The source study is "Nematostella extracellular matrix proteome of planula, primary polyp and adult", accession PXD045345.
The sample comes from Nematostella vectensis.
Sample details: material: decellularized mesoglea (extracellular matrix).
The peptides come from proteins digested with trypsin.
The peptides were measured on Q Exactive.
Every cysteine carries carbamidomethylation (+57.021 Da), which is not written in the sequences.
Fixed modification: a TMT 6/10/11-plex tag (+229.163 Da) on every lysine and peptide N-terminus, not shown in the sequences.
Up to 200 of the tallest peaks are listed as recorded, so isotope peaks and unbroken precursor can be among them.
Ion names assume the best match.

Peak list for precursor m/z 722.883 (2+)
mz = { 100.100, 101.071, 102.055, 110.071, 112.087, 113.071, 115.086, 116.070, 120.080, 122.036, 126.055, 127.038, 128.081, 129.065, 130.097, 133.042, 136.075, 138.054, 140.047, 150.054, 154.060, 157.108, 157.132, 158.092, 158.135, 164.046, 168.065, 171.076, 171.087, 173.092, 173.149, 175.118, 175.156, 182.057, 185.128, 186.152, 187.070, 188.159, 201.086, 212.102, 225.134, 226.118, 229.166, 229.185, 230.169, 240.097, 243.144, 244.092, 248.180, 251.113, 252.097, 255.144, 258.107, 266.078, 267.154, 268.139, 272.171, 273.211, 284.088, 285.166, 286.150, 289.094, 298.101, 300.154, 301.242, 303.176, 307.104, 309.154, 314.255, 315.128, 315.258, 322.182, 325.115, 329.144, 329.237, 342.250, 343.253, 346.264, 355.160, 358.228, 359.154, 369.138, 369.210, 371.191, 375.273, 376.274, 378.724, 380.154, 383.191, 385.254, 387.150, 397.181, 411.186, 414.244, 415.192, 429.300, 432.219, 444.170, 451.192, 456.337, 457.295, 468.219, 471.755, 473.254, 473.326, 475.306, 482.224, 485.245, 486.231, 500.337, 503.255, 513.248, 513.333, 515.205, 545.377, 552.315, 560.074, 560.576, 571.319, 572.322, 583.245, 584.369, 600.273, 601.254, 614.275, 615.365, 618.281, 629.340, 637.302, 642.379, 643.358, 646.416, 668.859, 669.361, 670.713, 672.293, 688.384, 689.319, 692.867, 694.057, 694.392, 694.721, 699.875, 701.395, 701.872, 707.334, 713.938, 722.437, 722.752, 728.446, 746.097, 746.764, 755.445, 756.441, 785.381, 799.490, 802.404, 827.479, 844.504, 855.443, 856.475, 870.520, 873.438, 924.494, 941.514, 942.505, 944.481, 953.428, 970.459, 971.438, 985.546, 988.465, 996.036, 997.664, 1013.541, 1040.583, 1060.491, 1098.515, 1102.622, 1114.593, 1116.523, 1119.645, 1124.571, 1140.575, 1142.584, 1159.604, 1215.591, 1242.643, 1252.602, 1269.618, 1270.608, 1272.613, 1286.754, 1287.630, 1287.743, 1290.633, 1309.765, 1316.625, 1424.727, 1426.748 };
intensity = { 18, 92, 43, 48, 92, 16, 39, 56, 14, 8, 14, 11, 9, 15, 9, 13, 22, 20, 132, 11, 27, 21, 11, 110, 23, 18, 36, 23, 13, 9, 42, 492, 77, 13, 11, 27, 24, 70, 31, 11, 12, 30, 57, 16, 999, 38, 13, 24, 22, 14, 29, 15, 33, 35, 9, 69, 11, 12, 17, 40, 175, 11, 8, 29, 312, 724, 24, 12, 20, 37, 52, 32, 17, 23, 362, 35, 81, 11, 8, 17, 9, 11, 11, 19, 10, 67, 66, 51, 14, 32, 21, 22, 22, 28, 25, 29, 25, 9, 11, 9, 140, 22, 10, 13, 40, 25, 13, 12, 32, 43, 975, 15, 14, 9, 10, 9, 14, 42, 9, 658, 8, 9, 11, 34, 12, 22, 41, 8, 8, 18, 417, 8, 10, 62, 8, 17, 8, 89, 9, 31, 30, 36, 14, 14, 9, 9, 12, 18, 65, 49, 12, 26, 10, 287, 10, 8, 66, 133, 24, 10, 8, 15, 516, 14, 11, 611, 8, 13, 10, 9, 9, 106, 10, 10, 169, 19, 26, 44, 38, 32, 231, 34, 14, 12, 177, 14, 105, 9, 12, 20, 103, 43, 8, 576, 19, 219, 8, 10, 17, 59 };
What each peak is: y1 175.12; y2 303.18; y3 432.22; y4 503.26; y5 618.28; y6 689.32; y7 802.40; y8 873.44; y9 988.47; y10 1116.52; b1 329.24; b2 457.30; b3 572.32; b4 643.36; b5 756.44; b6 827.48; b7 942.51; b8 1013.54; b9 1142.58; y1-H2O 157.11; y1-NH3 158.09; y2-H2O 285.17; y2-NH3 286.15; y3-NH3 415.19; y4-H2O 485.25; y4-NH3 486.23; y5-H2O 600.27; y5-NH3 601.25; y6-NH3 672.29; y7-NH3 785.38; y9-H2O 970.46; y9-NH3 971.44; y10-H2O 1098.52; b7-H2O 924.49; b9-H2O 1124.57; a1 301.24; a2 429.30; a4 615.37; a5 728.45; a8 985.55; a9 1114.59; int(AI-CO) 157.13; int(AE-CO) 173.09; int(AI) 185.13; int(DA) 187.07; int(AE) 201.09; int(EQ-H2O) 240.10; int(QD) 244.09; int(EQ) 258.11; int(DAI) 300.15; int(QDA) 315.13; int(AEQ) 329.14; int(DAIA) 371.19; int(ADAE) 387.15; int(DAEQ) 444.17; immonium Q 101.07; immonium E 102.06; immonium R-NH3 112.09; tag ion 230.17
Hits:
#1 VQDAIADAEQR	firm, 99%
Modifications: only the fixed ones | Chemical formula: C57[13C]4H102N17[15N]O22 | Calculated mass: 1443.7521 Da | Matched intensity: 68% | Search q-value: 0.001 | Source protein: Keratin, type II cytoskeletal 2 epidermal (KRT2, P35908) | Location: 420-430 | Species: Homo sapiens | Observed mass: 1443.751 Da